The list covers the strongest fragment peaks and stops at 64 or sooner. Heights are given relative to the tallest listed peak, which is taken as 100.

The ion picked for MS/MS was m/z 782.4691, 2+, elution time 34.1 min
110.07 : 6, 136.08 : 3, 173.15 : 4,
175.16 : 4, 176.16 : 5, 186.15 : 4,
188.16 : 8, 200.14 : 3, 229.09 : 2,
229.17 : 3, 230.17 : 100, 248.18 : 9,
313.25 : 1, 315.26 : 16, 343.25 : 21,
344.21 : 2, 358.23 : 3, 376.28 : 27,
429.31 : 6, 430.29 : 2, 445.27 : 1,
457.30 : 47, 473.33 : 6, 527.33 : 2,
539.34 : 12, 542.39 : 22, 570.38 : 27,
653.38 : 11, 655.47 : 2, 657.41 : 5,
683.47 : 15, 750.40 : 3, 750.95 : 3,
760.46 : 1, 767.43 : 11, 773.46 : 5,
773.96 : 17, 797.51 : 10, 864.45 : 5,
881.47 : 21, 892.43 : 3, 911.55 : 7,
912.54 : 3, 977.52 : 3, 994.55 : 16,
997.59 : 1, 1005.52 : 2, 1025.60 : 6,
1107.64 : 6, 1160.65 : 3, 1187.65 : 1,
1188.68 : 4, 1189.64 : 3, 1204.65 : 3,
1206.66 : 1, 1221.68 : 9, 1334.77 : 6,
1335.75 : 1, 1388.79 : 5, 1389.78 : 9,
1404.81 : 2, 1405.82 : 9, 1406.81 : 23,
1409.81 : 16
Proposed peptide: (+229.16)-LNILNNNYK(+229.16)
Assignment confidence: 0.99
Modified residues: a TMT 6/10/11-plex tag on the N-terminus and a TMT 6/10/11-plex tag on K9
Elemental formula: C65[13C]8H120N16[15N]2O19
Error: +3.2 ppm
Intensity explained: 72%
From protein: Apolipoprotein L1 (APOL1, O14791)
Organism: Homo sapiens
Identified fragments: {"230.17": "intact tag", "457.30": "b2", "376.28": "y1", "570.38": "b3", "542.39": "a3", "881.47": "y5", "343.25": "b1", "773.96": "precursor-NH3++", "315.26": "a1", "994.55": "y6", "683.47": "b4", "539.34": "y2", "767.43": "y4", "653.38": "y3", "797.51": "b5", "1221.68": "y8", "911.55": "b6", "1025.60": "b7", "429.31": "a2", "1107.64": "y7", "773.46": "precursor-H2O++", "864.45": "y5-NH3", "977.52": "y6-NH3", "136.08": "imm Y", "1204.65": "y8-NH3", "750.40": "y4-NH3", "229.09": "int(NN)", "655.47": "a4"}

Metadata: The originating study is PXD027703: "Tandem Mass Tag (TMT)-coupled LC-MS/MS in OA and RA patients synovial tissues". This one is from Homo sapiens. Synovial tissue lysed in SDT buffer (SDS, Tris, DTT), trypsin digestion, TMT labelling, high pH reversed-phase fractionation into fractions, LC-MS/MS on Q Exactive. The sample: run type: fraction series; material: synovial tissue; mixed groups: rheumatoid arthritis pools and osteoarthritis pools; extract: high pH reversed-phase peptide fraction. Protein cleavage by trypsin. Instrument = Q Exactive; fragmentation = HCD.